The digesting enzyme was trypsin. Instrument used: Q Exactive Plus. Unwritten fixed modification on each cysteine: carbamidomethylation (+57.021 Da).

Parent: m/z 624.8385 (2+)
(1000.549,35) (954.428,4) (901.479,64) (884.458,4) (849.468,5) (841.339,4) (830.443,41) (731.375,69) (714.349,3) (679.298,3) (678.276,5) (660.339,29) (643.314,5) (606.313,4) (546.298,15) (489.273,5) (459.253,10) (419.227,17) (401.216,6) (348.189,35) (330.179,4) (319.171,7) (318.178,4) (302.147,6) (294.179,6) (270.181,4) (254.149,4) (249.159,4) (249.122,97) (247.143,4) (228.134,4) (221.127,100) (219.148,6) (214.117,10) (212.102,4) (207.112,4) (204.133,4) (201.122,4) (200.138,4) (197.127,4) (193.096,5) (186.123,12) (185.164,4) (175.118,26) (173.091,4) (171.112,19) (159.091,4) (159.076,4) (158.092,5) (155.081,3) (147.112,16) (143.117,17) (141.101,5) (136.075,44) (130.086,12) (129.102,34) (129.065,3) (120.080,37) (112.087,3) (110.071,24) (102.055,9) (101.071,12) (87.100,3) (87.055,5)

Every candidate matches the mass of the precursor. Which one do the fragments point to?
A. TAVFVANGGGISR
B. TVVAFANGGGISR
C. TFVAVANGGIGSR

C
Number of matched b and y ions: 8 for A, 6 for B and 12 for C.

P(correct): 99%
Marked peaks: 221.127: a2, 249.122: b2, 731.375: y8, 901.479: y10, 830.443: y9, 120.080: F immonium, 1000.549: y11, 348.189: b3, 660.339: y7, 175.118: y1, 171.112: int VA, 143.117: int VA-CO, 419.227: b4, 546.298: y6, 319.171: y3, 302.147: y3-NH3, 401.216: b4-H2O, 219.148: int FV-CO, 489.273: y5, 87.055: N immonium, 643.314: y7-NH3, 158.092: y1-NH3, 247.143: int FV, 330.179: b3-H2O, 318.178: int FVA, 884.458: y10-NH3, 270.181: int VAV, 228.134: int GGI, 714.349: y8-NH3, 112.087: R-NH3 immonium